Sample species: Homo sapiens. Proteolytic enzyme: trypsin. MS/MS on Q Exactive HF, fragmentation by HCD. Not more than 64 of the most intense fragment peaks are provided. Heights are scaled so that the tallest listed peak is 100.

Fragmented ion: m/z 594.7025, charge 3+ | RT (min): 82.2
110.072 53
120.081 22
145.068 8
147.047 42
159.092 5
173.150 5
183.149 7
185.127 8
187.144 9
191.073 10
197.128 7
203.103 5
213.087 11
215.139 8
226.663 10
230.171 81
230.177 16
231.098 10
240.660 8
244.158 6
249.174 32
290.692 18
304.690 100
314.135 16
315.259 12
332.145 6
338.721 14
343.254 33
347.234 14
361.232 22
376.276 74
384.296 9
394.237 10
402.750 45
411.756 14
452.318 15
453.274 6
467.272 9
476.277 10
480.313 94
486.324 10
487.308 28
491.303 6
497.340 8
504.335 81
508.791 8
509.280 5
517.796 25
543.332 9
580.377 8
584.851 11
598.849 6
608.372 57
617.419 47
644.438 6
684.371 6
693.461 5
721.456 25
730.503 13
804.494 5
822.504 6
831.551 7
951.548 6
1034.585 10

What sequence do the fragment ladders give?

The precursor's neutral mass is 1781.086 Da, given m/z 594.7025 and charge 3+.

y series | from C-terminus | start H2O + H+ (19.018):
y1 376.276: +357.258 = K(+229.16)
y2 504.335: +128.059 = Q
y3 617.419: +113.084 = L/I
y4 730.503: +113.084 = L/I
y5 831.551: +101.048 = T
Between the last y ion and the whole peptide (MH+): 950.54 = a gap that this step does not resolve

b series from the N-terminal end, starting value H+ (1.007):
b1 343.254: +342.247 = L/I with the terminal +229.16
b2 480.313: +137.059 = H
b3 608.372: +128.059 = Q
b4 721.456: +113.084 = L/I
b5 822.504: +101.048 = T
b6 951.548: +129.044 = E

Sequence matched: (+229.16)-LHQLTETLIQK(+229.16) (theoretical mass 1781.082 Da). Note that the steps do not separate L from I.

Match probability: 99%
Peak labels: [(110.072, "Imm-H"), (187.144, "int LT-CO"), (197.128, "int LT-H2O"), (203.103, "int TE-CO"), (213.087, "int TE-H2O"), (215.139, "int LT"), (230.171, "intact tag"), (231.098, "int TE"), (240.660, "b2++"), (244.158, "y2-NH3++"), (304.690, "b3++"), (314.135, "int TET-H2O"), (315.259, "a1+"), (332.145, "int TET"), (343.254, "b1+"), (361.232, "b4++"), (376.276, "y1+"), (402.750, "b5-H2O++"), (411.756, "b5++"), (452.318, "a2+"), (467.272, "b6-H2O++"), (476.277, "b6++"), (480.313, "b2+"), (486.324, "y2-H2O+"), (487.308, "y2-NH3+"), (504.335, "y2+"), (517.796, "b7-H2O++"), (580.377, "a3+"), (608.372, "b3+"), (617.419, "y3+"), (693.461, "a4+"), (721.456, "b4+"), (730.503, "y4+"), (804.494, "b5-H2O+"), (822.504, "b5+"), (831.551, "y5+"), (951.548, "b6+"), (1034.585, "b7-H2O+")]